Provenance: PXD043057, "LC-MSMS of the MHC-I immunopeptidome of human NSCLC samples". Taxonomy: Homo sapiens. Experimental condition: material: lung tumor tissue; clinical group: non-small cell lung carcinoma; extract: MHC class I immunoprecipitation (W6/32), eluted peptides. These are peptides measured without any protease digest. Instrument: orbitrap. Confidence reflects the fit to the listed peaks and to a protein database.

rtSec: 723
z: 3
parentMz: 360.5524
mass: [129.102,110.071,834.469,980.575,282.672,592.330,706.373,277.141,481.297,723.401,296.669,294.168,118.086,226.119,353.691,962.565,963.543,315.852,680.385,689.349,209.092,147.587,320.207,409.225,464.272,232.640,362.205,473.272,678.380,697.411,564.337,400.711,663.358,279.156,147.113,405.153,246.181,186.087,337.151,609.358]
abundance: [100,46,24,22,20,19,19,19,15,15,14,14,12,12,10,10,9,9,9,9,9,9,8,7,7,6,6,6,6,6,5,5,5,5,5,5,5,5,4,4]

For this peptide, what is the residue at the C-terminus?
It is valine (V).

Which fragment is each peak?
y1 +V (118.086), y2 +K (246.181), b2 +HR (294.168), b2^2 (147.587), b4 +IG (464.272), b4^2 (232.640), b5 +Q (592.330), b5^2 (296.669), b6 +N (706.373), b6^2 (353.691), b7 +K (834.469), b8 +K (962.565), b2-NH3 (277.141), b6-NH3 (689.349), b7-NH3^2 (409.225), b8-NH3^2 (473.272), a5 (564.337), a6 (678.380), internal GQ (186.087), H immonium (110.071)

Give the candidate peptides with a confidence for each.
HRIGQNKKV (prob. 99%)